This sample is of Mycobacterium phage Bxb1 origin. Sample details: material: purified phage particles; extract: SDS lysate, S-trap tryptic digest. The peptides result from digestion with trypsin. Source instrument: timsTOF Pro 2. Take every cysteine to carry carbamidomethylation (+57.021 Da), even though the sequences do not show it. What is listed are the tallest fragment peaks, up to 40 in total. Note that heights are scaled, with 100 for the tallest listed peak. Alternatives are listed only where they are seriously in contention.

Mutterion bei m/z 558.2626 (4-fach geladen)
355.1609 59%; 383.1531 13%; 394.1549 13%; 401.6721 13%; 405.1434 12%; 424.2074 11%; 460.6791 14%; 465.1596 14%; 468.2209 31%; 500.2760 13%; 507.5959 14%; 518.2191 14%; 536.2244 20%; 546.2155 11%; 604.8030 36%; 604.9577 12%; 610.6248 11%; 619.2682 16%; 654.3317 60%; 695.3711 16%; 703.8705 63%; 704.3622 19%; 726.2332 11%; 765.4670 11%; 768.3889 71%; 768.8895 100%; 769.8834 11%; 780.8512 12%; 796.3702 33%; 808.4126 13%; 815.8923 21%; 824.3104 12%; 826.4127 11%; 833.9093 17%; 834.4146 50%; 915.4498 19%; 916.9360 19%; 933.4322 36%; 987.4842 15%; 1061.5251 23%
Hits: {"EGDVYMEVVFKHDYEELK": 0.99}
Chemical formula: C101H148N22O33S
Bond coverage: 9 of 17
Protein: Minor tail protein (25, Q9B096)
Residues: 119-136
Precursor neutral mass: 2229.021 Da
Stretches of unproven order: E1-V4, D13-K18
Fragment ions:
m/z 796.3702: y6
m/z 933.4322: y7
m/z 1061.5251: y8
m/z 604.8030: y9++
m/z 654.3317: y10++
m/z 703.8705: y11++
m/z 768.3889: y12++
m/z 833.9093: y13++
m/z 915.4498: y14++
m/z 610.6248: y14+++
m/z 824.3104: b7
m/z 500.2760: y4-H2O
m/z 383.1531: b4-H2O
m/z 546.2155: b5-H2O
m/z 768.8895: y12++ 13C